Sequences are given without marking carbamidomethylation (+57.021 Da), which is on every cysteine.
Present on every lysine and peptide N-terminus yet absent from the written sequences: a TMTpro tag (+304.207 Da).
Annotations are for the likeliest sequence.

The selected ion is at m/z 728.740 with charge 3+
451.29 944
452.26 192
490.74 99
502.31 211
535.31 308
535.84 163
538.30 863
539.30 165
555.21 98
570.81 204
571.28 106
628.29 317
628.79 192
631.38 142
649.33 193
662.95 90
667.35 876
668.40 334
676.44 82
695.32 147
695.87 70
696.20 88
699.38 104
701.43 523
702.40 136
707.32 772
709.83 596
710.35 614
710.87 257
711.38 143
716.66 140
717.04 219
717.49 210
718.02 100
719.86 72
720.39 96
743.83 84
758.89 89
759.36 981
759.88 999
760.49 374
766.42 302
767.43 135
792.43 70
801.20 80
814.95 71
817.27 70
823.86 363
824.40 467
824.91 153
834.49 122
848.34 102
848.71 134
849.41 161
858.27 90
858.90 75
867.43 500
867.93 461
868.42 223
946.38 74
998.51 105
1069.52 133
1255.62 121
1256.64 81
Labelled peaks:
ion	m/z
y1	451.29
y2	538.30
y3	667.35
y4	766.42
b4	701.43
b7	998.51
b8	1069.52
b8^2+	535.31
b9^2+	570.81
b10	1255.62
b10^2+	628.29
b11^2+	710.35
b12^2+	759.88
b13^2+	824.40
b14^2+	867.93
y3-H2O	649.33
b7-H2O^2+	490.74
b13-H2O^2+	814.95
y1 13C	452.26
y2 13C	539.30
y3 13C	668.40
b4 13C	702.40
y4 13C	767.43
b10 13C	1256.64
Proposed peptide: PADLPSLAADYVESK
Confidence: 0.99
Molecular formula: C86[13C]14H160N18[15N]4O31
Theoretical neutral mass: 2183.1971 Da
Bonds covered: 9 of 14
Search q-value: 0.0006
Cleavage: one end was not made by the enzyme

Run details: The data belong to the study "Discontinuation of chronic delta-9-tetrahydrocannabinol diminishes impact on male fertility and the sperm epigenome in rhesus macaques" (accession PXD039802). The biological material was derived from Macaca mulatta. Cleavage enzyme: trypsin. MS used: Orbitrap Fusion. Fragments were measured at unit resolution, so match them within 0.5 m/z.